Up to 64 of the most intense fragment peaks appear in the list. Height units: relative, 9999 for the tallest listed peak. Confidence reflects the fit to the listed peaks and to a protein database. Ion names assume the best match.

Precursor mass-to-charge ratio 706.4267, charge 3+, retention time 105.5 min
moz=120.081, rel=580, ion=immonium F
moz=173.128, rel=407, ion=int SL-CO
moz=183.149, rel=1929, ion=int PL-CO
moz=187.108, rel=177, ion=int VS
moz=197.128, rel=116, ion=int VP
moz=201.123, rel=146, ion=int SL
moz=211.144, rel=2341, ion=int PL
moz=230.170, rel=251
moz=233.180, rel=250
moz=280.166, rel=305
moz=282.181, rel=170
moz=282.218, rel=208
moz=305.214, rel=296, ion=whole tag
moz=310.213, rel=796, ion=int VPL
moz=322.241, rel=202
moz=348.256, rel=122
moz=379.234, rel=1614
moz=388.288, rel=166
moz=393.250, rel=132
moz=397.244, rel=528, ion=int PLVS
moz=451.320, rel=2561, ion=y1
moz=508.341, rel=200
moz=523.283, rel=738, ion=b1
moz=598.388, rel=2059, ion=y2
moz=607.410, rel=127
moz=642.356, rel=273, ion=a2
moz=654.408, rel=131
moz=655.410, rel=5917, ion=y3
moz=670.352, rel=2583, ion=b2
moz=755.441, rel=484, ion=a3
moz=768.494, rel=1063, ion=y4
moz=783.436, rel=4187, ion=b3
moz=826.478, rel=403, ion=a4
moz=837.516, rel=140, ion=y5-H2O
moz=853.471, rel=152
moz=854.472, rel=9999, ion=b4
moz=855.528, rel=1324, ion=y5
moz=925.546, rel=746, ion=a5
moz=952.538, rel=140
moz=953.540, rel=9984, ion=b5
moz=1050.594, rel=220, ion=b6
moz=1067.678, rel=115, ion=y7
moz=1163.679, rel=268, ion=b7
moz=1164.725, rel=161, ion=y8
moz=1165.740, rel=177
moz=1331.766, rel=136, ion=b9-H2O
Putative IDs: {"[TMTpro]-W[Dioxidation]FLAVPLVSLGFK[TMTpro]": "fairly high, 90%"}
Explained intensity: 92%
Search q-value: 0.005
Organism: Rattus norvegicus
Observed mass: 2116.258 Da
Order taken from the database: none

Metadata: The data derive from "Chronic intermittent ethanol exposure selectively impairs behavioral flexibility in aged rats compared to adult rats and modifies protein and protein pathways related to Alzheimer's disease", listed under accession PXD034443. The specimen is from Rattus norvegicus. Conditions of this sample: material: hippocampus; time: aged (70 weeks old at start); tmt mix: ethanol gavage and water gavage rats; fraction: 19. Cleavage enzyme: trypsin. The instrument in this experiment was Q Exactive HF.